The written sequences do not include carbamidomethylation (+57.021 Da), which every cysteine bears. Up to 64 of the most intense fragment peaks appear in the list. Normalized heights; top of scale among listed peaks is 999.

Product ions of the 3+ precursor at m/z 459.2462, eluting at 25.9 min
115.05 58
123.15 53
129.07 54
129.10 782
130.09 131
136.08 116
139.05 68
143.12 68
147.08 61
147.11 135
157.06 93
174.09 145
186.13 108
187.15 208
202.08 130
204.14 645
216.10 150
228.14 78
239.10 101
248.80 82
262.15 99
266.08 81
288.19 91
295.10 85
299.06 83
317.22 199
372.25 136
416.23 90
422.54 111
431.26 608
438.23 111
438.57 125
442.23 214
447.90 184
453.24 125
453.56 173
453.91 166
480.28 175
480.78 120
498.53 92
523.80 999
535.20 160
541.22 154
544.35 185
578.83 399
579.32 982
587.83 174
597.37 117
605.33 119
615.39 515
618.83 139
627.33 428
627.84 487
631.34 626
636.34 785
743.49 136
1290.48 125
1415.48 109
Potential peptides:
* NSQSSEKAINLGK (99%)
PTMs: none
Formula: C56H98N18O22
Calculated monoisotopic mass: 1374.7103 Da
Explained intensity: 58%
Protein match: Apoptosis facilitator Bcl-2-like protein 14 (BCL2L14, Q9BZR8)
Taxon: Homo sapiens
Neutral mass: 1374.717 Da
Labelled peaks: 523.80 is y10(2+) | 579.32 is y11-NH3(2+) | 129.10 is y1-H2O | 204.14 is y2 | 631.34 is y12(2+) | 431.26 is y4 | 615.39 is y6 | 578.83 is y11-H2O(2+) | 317.22 is y3 | 544.35 is y5 | 480.28 is y9(2+) | 587.83 is y11(2+) | 216.10 is int SQ | 174.09 is a2 | 743.49 is y7 | 372.25 is y7(2+) | 147.11 is y1 | 130.09 is y1-NH3 | 202.08 is b2 | 453.24 is precursor-H2O(3+) | 186.13 is y2-H2O | 228.14 is int IN

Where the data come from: The sample analysed here came from Homo sapiens. Digest: trypsin. Which fragmentation method? HCD.